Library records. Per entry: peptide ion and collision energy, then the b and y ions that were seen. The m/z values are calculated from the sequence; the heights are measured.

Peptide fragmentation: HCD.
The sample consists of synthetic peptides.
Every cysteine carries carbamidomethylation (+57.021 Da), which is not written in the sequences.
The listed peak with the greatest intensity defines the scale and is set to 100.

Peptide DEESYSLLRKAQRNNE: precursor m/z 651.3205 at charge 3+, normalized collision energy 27
245.077 46 b2+
374.119 12 b3+
461.151 4 b4+
508.273 3 y8++
564.815 6 y9++
621.357 7 y10++
660.306 1 y5+
664.873 39 y11++
731.343 3 y6+
746.405 38 y12++
789.921 93 y13++
845.929 13 b14++
854.442 100 y14++
859.438 1 y7+

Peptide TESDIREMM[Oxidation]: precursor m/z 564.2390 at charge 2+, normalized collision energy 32
166.053 28 y1+
231.098 57 b2+
297.094 5 y2+
318.130 4 b3+
426.136 3 y3+
433.157 3 b4+
582.237 15 y4+
695.321 62 y5+
702.342 7 b6+
810.348 19 y6+
831.384 5 b7+
897.380 100 y7+
962.425 7 b8+
1026.423 7 y8+

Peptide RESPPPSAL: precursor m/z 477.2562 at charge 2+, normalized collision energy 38
132.102 42 y1+
203.139 24 y2+
235.622 32 b4++
284.148 18 b5++
286.151 10 b2+
373.183 100 b3+
376.190 2 b7++
387.224 4 y4+
470.236 27 b4+
484.277 8 y5+
567.289 10 b5+
581.329 1 y6+
664.341 2 b6+
751.373 37 b7+
822.410 18 b8+